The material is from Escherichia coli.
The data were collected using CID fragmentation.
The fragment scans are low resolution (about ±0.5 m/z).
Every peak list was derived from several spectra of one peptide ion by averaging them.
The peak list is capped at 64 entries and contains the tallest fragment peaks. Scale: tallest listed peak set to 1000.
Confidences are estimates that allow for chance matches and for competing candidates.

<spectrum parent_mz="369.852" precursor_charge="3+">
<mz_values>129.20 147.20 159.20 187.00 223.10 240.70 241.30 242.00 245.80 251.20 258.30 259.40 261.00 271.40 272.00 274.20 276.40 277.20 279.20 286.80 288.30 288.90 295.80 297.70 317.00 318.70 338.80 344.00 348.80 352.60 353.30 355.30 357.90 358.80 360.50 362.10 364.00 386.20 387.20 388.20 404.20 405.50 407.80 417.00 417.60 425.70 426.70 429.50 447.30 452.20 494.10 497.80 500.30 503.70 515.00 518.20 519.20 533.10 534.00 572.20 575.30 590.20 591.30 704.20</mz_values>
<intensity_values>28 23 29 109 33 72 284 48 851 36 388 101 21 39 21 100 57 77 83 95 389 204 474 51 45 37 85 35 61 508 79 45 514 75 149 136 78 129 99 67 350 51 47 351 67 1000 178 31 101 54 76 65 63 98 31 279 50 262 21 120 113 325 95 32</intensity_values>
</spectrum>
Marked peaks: y1 +K at 147.20, y3 +QE at 404.20, y4 +E at 533.10, y5 +G at 590.20, y5(2+) at 295.80, y7(2+) +PY at 425.70, y8(2+) +R at 503.70, b3 +TRP at 355.30, b4 +Y at 518.20, b5 +G at 575.30, b5(2+) at 288.30, b6 +E at 704.20, b6(2+) at 352.60, b7(2+) +Q at 417.00, y3-H2O at 386.20, y5-H2O at 572.20, y5-H2O(2+) at 286.80, b5-H2O(2+) at 279.20, b4 iso1 at 519.20, y4 iso1 at 534.00, y5 iso1 at 591.30
Rank 1: TRPYGEQEK [very high]
Mods: none; Elemental formula: C47H74N14O17; Calculated mass: 1106.5356 Da; Matched intensity: 50%; From protein: Malate synthase A (aceB, P08997); Protein positions: 14-22; Residues whose order the peaks leave open: none